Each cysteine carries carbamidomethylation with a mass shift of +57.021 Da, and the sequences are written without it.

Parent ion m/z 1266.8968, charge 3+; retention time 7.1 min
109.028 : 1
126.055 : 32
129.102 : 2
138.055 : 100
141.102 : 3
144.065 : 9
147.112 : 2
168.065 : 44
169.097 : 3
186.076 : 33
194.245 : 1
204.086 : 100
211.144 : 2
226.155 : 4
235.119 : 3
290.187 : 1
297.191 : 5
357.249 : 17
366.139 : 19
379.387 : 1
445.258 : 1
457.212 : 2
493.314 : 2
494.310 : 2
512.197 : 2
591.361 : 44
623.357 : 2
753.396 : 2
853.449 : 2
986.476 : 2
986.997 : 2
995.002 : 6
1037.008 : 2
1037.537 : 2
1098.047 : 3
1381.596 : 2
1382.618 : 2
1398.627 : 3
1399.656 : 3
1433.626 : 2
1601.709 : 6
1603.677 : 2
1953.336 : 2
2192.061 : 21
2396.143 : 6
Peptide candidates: {"APKPVEMVEN[Glycan:HexNAc5Hex4Fuc1]STDPHPIK": "highly likely, 90%"}
PTMs: an N-glycan of composition HexNAc5Hex4Fuc1 on N10
Calculated monoisotopic mass: 3797.6698 Da
Order taken from the database: A1-P2, P4-V5, E6-M7, V8-D13, P16-I17
Peak identities:
m/z 129.102: y1-H2O
m/z 138.055: ox HexNAc fragment
m/z 141.102: a2
m/z 144.065: ox HexNAc fragment
m/z 147.112: y1
m/z 168.065: ox HexNAc-2H2O
m/z 169.097: b2
m/z 186.076: ox HexNAc-H2O
m/z 204.086: ox HexNAc
m/z 211.144: internal PI
m/z 226.155: internal PK
m/z 235.119: internal PH
m/z 297.191: b3
m/z 357.249: y3
m/z 366.139: ox HexHexNAc
m/z 445.258: internal PHPI
m/z 457.212: internal PVEM
m/z 493.314: b5
m/z 494.310: y4
m/z 512.197: ox HexHexNAcFuc
m/z 591.361: y5
m/z 753.396: b7
m/z 995.002: Y0++
m/z 2192.061: Y1

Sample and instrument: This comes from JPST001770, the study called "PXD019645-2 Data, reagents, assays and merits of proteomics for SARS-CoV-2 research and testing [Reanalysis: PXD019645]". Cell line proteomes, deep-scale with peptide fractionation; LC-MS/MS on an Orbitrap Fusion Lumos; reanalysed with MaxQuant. The digesting enzyme was trypsin. The data come from Orbitrap Fusion Lumos.